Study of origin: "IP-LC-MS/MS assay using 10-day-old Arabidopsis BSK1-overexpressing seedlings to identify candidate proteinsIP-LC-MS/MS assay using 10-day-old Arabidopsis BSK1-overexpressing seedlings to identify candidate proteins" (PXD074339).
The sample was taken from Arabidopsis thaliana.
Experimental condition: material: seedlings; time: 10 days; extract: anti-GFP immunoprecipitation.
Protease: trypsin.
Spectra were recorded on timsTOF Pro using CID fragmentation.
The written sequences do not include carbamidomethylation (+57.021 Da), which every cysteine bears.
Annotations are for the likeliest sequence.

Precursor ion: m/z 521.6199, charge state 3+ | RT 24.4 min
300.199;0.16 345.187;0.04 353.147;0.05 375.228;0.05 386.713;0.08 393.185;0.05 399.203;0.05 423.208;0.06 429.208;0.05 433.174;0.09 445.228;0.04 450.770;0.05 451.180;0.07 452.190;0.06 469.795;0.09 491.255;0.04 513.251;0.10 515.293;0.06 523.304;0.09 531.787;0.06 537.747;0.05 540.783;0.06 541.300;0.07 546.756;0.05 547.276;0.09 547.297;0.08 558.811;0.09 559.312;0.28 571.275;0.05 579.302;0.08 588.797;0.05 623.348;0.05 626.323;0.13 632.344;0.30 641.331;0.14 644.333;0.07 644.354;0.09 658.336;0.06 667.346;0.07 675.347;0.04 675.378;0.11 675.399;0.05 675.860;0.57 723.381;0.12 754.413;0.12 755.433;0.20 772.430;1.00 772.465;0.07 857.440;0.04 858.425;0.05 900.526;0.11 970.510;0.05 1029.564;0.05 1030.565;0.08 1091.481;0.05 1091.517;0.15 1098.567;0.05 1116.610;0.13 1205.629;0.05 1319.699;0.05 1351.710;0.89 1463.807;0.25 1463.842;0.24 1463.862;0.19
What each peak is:
mz,ion
375.228,y3
547.276,y5
675.378,y6
772.430,y7
386.713,y7 2+
900.526,y8
450.770,y8 2+
1029.564,y9
515.293,y9 2+
1116.610,y10
558.811,y10 2+
632.344,y11 2+
675.860,y12 2+
1463.807,y13
300.199,b3
658.336,y6-NH3
754.413,y7-H2O
1098.567,y10-H2O
667.346,y12-NH3 2+
723.381,y13-H2O 2+
626.323,PKGDDL internal
Proposed sequence: VISFSEKPKGDDLK
Posterior probability: 99%
PTMs: none
Calculated mass: 1561.8352 Da
Precursor mass error: +1.7 ppm
Explained intensity: 46%